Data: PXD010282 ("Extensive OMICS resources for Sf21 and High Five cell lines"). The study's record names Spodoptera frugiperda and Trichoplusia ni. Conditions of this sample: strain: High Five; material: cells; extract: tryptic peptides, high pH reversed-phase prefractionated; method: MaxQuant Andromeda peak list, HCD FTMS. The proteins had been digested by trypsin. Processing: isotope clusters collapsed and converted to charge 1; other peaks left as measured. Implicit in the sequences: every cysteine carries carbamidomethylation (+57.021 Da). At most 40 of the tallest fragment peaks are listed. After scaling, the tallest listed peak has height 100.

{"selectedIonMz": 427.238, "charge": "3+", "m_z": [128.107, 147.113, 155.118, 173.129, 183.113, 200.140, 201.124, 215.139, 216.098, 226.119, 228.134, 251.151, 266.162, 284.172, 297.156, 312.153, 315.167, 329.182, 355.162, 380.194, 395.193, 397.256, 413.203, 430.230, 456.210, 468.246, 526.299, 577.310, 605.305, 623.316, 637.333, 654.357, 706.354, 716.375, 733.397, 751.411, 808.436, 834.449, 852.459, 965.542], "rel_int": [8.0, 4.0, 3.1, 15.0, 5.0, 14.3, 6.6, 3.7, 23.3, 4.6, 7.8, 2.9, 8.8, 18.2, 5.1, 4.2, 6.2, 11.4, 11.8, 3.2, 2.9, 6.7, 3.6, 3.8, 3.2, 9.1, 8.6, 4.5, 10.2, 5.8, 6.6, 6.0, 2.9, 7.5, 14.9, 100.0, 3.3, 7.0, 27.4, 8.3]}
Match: VTNLTPQEIHK
P(correct): 0.99
Lower-ranked matches: -
Chemical formula: C56H94N16O18
Theoretical neutral mass: 1278.6932 Da
Matched intensity: 89%
Bonds covered: 9 of 10
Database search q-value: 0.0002
Precursor neutral mass: 1278.692 Da
Matched peaks:
y6: 751.411
y7: 852.459
internal TN: 216.098
y2: 284.172
a2: 173.129
y6-H2O: 733.397
internal NL-CO: 200.140
internal PQE: 355.162
internal TNL: 329.182
internal PQEIH: 605.305
internal PQEI: 468.246
y2-H2O: 266.162
y4: 526.299
y8: 965.542
internal NL: 228.134
y7-H2O: 834.449
y3: 397.256
y5-NH3: 637.333
b2: 201.124
b3: 315.167
y5: 654.357
b3-H2O: 297.156
b2-H2O: 183.113
internal PQ: 226.119
y1: 147.113
internal TNLT: 430.230
internal LT: 215.139
internal TPQE: 456.210
internal EIH: 380.194
internal IH: 251.151